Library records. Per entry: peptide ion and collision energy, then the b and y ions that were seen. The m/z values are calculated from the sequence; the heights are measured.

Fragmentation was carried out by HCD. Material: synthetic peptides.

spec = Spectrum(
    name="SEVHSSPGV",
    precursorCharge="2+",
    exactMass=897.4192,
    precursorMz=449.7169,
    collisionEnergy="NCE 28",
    MZ=np.array([118.086,175.108,217.082,270.624,272.160,314.140,316.150,359.193,362.667,391.177,406.201,446.225,453.209,540.241,583.283,627.273,682.352,724.326,781.348,811.394]),
    int=np.array([527,96,176,5,784,49,12,28,55,76,4,9,299,241,48,782,177,26,1000,16]),
    annotation=["y1","y2","b2","b5^2+","y3","b6^2+","b3","y4","b7^2+","b8^2+","y8^2+","y5","b4","b5","y6","b6","y7","b7","b8","y8"]
)

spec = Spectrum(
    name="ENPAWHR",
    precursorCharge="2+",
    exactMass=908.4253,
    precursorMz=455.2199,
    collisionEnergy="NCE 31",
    MZ=np.array([175.119,244.093,312.178,333.677,390.699,498.257,569.294,666.347]),
    int=np.array([225,192,252,1000,46,429,295,773]),
    annotation=["y1","b2","y2","y5^2+","y6^2+","y3","y4","y5"]
)

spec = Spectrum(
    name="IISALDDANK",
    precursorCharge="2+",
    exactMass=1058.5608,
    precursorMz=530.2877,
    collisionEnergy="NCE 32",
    MZ=np.array([147.113,227.175,261.156,332.193,447.220,562.247,675.331,746.368,833.400,946.484]),
    int=np.array([350,283,111,67,63,102,159,112,1000,111]),
    annotation=["y1","b2","y2","y3","y4","y5","y6","y7","y8","y9"]
)

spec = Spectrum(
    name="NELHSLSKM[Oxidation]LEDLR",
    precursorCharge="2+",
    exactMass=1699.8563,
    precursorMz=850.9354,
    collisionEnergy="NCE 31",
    MZ=np.array([175.119,244.093,288.203,357.177,403.230,494.236,532.273,581.268,645.357,672.851,694.352,729.393,781.384,792.392,793.914,920.487,1007.519,1120.603,1207.635,1344.694,1413.668,1526.752]),
    int=np.array([345,267,1000,218,60,238,46,137,53,385,105,376,67,80,57,65,241,127,310,136,155,72]),
    annotation=["y1","b2","y2","b3","y3","b4","y4","b5","y5","y11^2+","b6","y12^2+","b7","y6","y13^2+","y7","y8","y9","y10","y11","b12","b13"]
)